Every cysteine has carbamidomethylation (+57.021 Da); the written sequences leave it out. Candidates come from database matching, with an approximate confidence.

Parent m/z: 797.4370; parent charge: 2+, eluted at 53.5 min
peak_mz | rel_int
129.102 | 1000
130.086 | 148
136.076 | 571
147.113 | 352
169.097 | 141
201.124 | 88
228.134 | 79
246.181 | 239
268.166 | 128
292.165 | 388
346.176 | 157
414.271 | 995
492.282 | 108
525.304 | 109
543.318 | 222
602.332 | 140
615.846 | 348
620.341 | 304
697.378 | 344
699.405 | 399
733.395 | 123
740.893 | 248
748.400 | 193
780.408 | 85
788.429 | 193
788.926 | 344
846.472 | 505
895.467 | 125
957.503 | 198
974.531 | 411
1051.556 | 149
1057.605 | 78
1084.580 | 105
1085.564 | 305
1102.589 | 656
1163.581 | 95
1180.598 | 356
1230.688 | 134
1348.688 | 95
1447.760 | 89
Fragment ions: {"147.113": "y1 +K", "246.181": "y2 +V", "414.271": "y4 +PA", "543.318": "y5 +E", "699.405": "y7 +GV", "846.472": "y8 +F", "974.531": "y9 +Q", "1102.589": "y10 +Q", "1230.688": "y11 +K", "615.846": "y11(2+)", "697.378": "y12(2+) +Y", "740.893": "y13(2+) +S", "201.124": "b2 +LS", "492.282": "b4 +YK", "620.341": "b5 +Q", "748.400": "b6 +Q", "895.467": "b7 +F", "1051.556": "b9 +GV", "1180.598": "b10 +E", "1348.688": "b12 +PA", "1447.760": "b13 +V", "129.102": "y1-H2O", "130.086": "y1-NH3", "525.304": "y5-H2O", "957.503": "y9-NH3", "1084.580": "y10-H2O", "1085.564": "y10-NH3", "346.176": "b3-H2O", "602.332": "b5-H2O", "1163.581": "b10-NH3", "788.429": "parent-H2O(2+)", "788.926": "parent-NH3(2+)", "169.097": "internal-PA", "268.166": "internal-PAV", "292.165": "internal-YK", "136.076": "Imm-Y"}
Suggested sequence: LSYKQQFGVEPAVK
Confidence: confident, 99%
Competing matches: n/a
Monoisotopic mass: 1592.8562 Da
Mass error: +2.0 ppm
Backbone bonds with an ion: 11 of 13
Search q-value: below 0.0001
Residues whose order the peaks leave open: G8-V9, P11-A12

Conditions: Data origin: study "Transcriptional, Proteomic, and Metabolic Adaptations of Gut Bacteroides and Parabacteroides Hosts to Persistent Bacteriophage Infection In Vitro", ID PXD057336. Digestion of the proteins employed trypsin. MS instrument: Orbitrap Exploris 480 | fragmentation: HCD.